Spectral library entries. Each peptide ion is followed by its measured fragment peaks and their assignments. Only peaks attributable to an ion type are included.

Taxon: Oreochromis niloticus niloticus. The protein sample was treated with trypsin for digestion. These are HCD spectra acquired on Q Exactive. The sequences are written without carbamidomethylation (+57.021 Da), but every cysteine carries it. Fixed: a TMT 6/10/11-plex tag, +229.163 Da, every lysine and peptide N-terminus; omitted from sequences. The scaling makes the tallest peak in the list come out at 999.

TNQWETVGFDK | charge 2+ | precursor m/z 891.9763
1) m/z 120.081: 108 = F immonium
2) m/z 159.091: 17 = W immonium
3) m/z 201.123: 12 = internal-TV
4) m/z 230.170: 999 = cleaved tag
5) m/z 243.109: 46 = internal-NQ
6) m/z 263.103: 44 = internal-FD
7) m/z 303.224: 53 = a1
8) m/z 331.217: 159 = b1
9) m/z 359.250: 12 = y1-NH3
10) m/z 376.276: 591 = y1
11) m/z 417.267: 16 = a2
12) m/z 445.261: 117 = b2
13) m/z 473.294: 16 = y2-H2O
14) m/z 491.302: 100 = y2
15) m/z 545.326: 86 = a3
16) m/z 573.320: 245 = b3
17) m/z 638.372: 68 = y3
18) m/z 695.392: 240 = y4
19) m/z 731.401: 98 = a4
20) m/z 759.398: 101 = b4
21) m/z 794.461: 96 = y5
22) m/z 860.447: 46 = a5
23) m/z 882.964: 24 = prec-H2O²⁺
24) m/z 883.466: 123 = prec-NH3²⁺
25) m/z 888.440: 176 = b5
26) m/z 895.508: 140 = y6
27) m/z 971.479: 13 = b6-H2O
28) m/z 989.490: 100 = b6
29) m/z 1024.552: 79 = y7
30) m/z 1070.547: 71 = b7-H2O
31) m/z 1088.556: 91 = b7
32) m/z 1145.576: 16 = b8
33) m/z 1210.630: 56 = y8
34) m/z 1338.690: 22 = y9
35) m/z 1407.671: 78 = b10
36) m/z 1452.721: 18 = y10
Probability: 0.99

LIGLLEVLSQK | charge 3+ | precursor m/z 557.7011
1) m/z 101.071: 55 = Q immonium
2) m/z 102.055: 284 = E immonium
3) m/z 230.170: 999 = cleaved tag
4) m/z 315.260: 118 = a1
5) m/z 343.255: 260 = b1
6) m/z 376.275: 640 = y1
7) m/z 456.339: 265 = b2
8) m/z 504.335: 166 = y2
9) m/z 513.360: 217 = b3
10) m/z 573.361: 172 = y3-H2O
11) m/z 591.366: 441 = y3
12) m/z 598.450: 58 = a4
13) m/z 626.444: 417 = b4
14) m/z 686.444: 53 = y4-H2O
15) m/z 704.449: 148 = y4
16) m/z 739.527: 152 = b5
17) m/z 868.569: 414 = b6
Probability: 0.99